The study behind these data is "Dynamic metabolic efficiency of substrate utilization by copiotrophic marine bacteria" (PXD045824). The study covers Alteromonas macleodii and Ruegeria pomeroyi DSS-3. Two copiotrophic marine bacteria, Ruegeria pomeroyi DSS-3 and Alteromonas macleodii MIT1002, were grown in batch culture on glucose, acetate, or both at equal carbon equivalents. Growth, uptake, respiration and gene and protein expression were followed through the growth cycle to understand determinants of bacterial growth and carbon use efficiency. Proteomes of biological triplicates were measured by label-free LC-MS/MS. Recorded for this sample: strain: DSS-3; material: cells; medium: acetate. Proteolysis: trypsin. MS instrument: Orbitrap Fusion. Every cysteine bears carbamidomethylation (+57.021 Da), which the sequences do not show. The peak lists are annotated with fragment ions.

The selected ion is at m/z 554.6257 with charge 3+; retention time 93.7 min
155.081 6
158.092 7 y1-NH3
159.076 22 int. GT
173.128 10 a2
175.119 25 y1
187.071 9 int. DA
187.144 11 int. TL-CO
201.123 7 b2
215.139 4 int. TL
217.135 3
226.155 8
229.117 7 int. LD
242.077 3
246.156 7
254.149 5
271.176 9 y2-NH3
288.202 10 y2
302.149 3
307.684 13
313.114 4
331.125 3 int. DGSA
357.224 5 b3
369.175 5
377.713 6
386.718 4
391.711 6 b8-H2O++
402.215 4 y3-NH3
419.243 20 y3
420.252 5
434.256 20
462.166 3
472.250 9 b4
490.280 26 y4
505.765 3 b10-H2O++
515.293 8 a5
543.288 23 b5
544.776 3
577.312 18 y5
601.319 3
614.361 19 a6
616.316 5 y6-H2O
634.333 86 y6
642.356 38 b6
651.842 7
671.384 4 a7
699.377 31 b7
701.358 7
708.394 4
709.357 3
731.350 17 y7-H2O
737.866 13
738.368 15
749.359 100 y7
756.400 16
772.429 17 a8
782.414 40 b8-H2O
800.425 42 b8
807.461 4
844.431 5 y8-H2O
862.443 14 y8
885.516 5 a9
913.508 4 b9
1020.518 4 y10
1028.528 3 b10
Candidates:
#1 SLRDAVGTLDGSAMLR, 0.99
Formula: C68H120N22O24S
Calculated mass: 1660.8567 Da
Mass error: -0.8 ppm
Bonds covered: 14 of 15
Protein: Gamma-glutamylisopropylamide synthetase, putative (SPO2607, Q5LQ88)
Protein positions: 398-413
Protein's organism: Ruegeria pomeroyi
Stretches of unproven order: S1-L2